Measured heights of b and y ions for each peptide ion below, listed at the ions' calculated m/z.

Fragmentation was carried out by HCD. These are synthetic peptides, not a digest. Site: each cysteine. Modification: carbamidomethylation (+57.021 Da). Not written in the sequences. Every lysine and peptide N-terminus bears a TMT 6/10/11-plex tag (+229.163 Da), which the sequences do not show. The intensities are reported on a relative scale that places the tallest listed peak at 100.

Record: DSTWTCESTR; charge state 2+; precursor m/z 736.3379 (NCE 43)
175.119 ... 100 [y1], 276.167 ... 12 [y2]
345.197 ... 69 [b1], 363.199 ... 43 [y3]
432.229 ... 33 [b2], 492.241 ... 8 [y4]
533.277 ... 70 [b3], 652.272 ... 11 [y5]
719.356 ... 37 [b4], 753.320 ... 13 [y6]
820.404 ... 21 [b5], 939.399 ... 12 [y7]
980.435 ... 8 [b6], 1040.447 ... 6 [y8]
1109.477 ... 9 [b7], 1127.479 ... 25 [y9]

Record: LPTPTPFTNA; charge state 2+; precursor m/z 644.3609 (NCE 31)
204.098 ... 11 [y2], 305.146 ... 11 [y3]
343.254 ... 21 [b1], 541.355 ... 25 [b3]
549.267 ... 22 [y5], 739.455 ... 100 [b5]
747.367 ... 2 [y7], 983.576 ... 16 [b7]
1084.624 ... 8 [b8]

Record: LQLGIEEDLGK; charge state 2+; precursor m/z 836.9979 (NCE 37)
343.254 ... 73 [b1], 376.276 ... 30 [y1]
433.297 ... 47 [y2], 471.313 ... 100 [b2]
546.381 ... 83 [y3], 584.397 ... 37 [b3]
641.418 ... 47 [b4], 661.408 ... 27 [y4]
754.502 ... 23 [b5], 790.451 ... 23 [y5]
883.545 ... 20 [b6], 919.493 ... 30 [y6]
1012.588 ... 10 [b7], 1032.578 ... 10 [y7]
1089.599 ... 47 [y8], 1127.615 ... 47 [b8]
1202.683 ... 27 [y9], 1240.699 ... 7 [b9]
1297.720 ... 7 [b10], 1330.742 ... 17 [y10]

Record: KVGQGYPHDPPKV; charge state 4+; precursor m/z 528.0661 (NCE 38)
118.086 ... 3 [y1], 286.702 ... 10 [y3^2]
294.218 ... 2 [b1^2], 335.228 ... 45 [y4^2]
343.752 ... 2 [b2^2], 372.263 ... 4 [b3^2]
436.292 ... 11 [b4^2], 442.596 ... 6 [b8^3]
464.803 ... 78 [b5^2], 475.344 ... 13 [y2]
480.938 ... 25 [b9^3], 509.798 ... 1 [y7^2]
546.334 ... 100 [b6^2], 572.397 ... 46 [y3]
587.428 ... 2 [b1], 594.861 ... 4 [b7^2]
663.390 ... 4 [b8^2], 669.450 ... 52 [y4]
712.380 ... 1 [y11^2], 720.904 ... 12 [b9^2]
784.477 ... 2 [y5], 928.598 ... 2 [b5]
1091.661 ... 3 [b6]

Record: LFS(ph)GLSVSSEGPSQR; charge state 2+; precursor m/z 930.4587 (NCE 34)
175.119 ... 46 [y1], 303.178 ... 5 [y2]
343.254 ... 100 [b1], 487.262 ... 10 [y4]
490.323 ... 36 [b2], 544.284 ... 91 [y5]
673.326 ... 5 [y6], 827.427 ... 12 [b5]
847.390 ... 21 [y8], 946.459 ... 10 [y9]
1033.491 ... 25 [y10], 1146.575 ... 8 [y11]
1203.596 ... 32 [y12]

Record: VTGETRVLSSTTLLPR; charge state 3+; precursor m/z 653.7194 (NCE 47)
175.119 ... 96 [y1], 272.172 ... 96 [y2]
329.239 ... 72 [b1], 385.256 ... 18 [y3]
430.286 ... 43 [b2], 437.253 ... 18 [b6^2]
437.753 ... 7 [y8^2], 486.787 ... 8 [b7^2]
487.308 ... 45 [b3], 498.340 ... 18 [y4]
543.329 ... 11 [b8^2], 543.830 ... 5 [y10^2]
586.845 ... 11 [b9^2], 616.350 ... 100 [b4]
621.880 ... 7 [y11^2], 630.361 ... 9 [b10^2]
672.404 ... 26 [y12^2], 680.885 ... 12 [b11^2]
700.435 ... 18 [y6], 717.398 ... 49 [b5]
731.409 ... 17 [b12^2], 787.467 ... 20 [y7]
874.499 ... 38 [y8], 987.583 ... 22 [y9]
1086.652 ... 13 [y10]

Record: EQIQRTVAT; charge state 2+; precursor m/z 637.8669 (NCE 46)
120.066 ... 7 [y1], 191.103 ... 4 [y2]
359.213 ... 34 [b1], 442.761 ... 14 [b5^2]
487.271 ... 100 [b2], 493.285 ... 5 [b6^2]
542.819 ... 3 [b7^2], 547.320 ... 5 [y5]
578.338 ... 2 [b8^2], 600.355 ... 54 [b3]
675.378 ... 4 [y6], 728.414 ... 30 [b4]
788.462 ... 4 [y7], 884.515 ... 2 [b5]
916.521 ... 7 [y8]

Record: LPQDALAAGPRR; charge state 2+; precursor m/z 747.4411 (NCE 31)
175.119 ... 99 [y1], 331.220 ... 2 [y2]
343.254 ... 100 [b1], 406.248 ... 4 [y8^2]
428.273 ... 2 [y3], 440.307 ... 2 [b2]
485.294 ... 5 [y4], 556.331 ... 4 [y5]
568.366 ... 3 [b3], 576.318 ... 50 [y11^2]
627.369 ... 3 [y6], 660.385 ... 36 [b11^2]
683.393 ... 95 [b4], 740.453 ... 4 [y7]
754.430 ... 7 [b5], 811.490 ... 77 [y8]
867.514 ... 7 [b6], 926.517 ... 5 [y9]
938.551 ... 7 [b7], 1009.588 ... 8 [b8]
1066.609 ... 6 [b9], 1151.628 ... 67 [y11]
1319.763 ... 70 [b11]

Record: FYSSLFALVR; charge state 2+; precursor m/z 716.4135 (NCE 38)
175.119 ... 100 [y1], 274.187 ... 9 [y2]
377.239 ... 51 [b1], 387.271 ... 5 [y3]
458.309 ... 7 [y4], 540.302 ... 16 [b2]
605.377 ... 6 [y5], 627.334 ... 9 [b3]
714.366 ... 22 [b4], 718.461 ... 5 [y6]
805.493 ... 8 [y7], 827.450 ... 44 [b5]
892.525 ... 17 [y8], 974.518 ... 21 [b6]
1045.556 ... 35 [b7], 1055.588 ... 27 [y9]
1158.640 ... 11 [b8], 1257.708 ... 5 [b9]

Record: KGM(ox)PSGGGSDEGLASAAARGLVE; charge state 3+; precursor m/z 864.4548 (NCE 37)
148.060 ... 9 [y1], 247.129 ... 14 [y2]
294.218 ... 10 [b1^2], 322.728 ... 17 [b2^2]
396.246 ... 38 [b3^2], 488.289 ... 19 [b5^2]
516.799 ... 9 [b6^2], 545.310 ... 7 [b7^2]
573.336 ... 10 [y5], 573.821 ... 5 [b8^2]
587.428 ... 17 [b1], 617.337 ... 7 [b9^2]
644.450 ... 7 [b2], 674.850 ... 43 [b10^2]
715.410 ... 31 [y7], 739.372 ... 28 [b11^2]
767.882 ... 48 [b12^2], 786.447 ... 36 [y8]
791.485 ... 10 [b3], 824.424 ... 26 [b13^2]
859.943 ... 16 [b14^2], 873.479 ... 93 [y9]
903.459 ... 5 [b15^2], 944.516 ... 100 [y10]
1057.600 ... 19 [y11], 1114.621 ... 66 [y12]
1243.664 ... 41 [y13], 1358.691 ... 12 [y14]
1445.723 ... 7 [y15], 1502.745 ... 5 [y16]
1559.766 ... 3 [y17], 1616.787 ... 5 [y18]
1800.872 ... 7 [y20]

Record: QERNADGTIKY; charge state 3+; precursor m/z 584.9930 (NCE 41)
182.081 ... 15 [y1], 322.190 ... 21 [b3^2]
358.229 ... 23 [b1], 379.211 ... 13 [b4^2]
414.730 ... 7 [b5^2], 472.243 ... 100 [b6^2]
487.271 ... 31 [b2], 500.754 ... 8 [b7^2]
539.339 ... 80 [y2], 551.278 ... 27 [b8^2]
607.820 ... 10 [b9^2], 633.854 ... 7 [y9^2]
643.372 ... 7 [b3], 652.423 ... 28 [y3]
698.375 ... 7 [y10^2], 753.471 ... 8 [y4]
757.415 ... 4 [b4], 810.492 ... 72 [y5]
828.453 ... 5 [b5], 925.519 ... 14 [y6]
943.479 ... 42 [b6], 996.556 ... 10 [y7]
1000.501 ... 5 [b7], 1101.549 ... 17 [b8]
1110.599 ... 9 [y8], 1214.633 ... 13 [b9]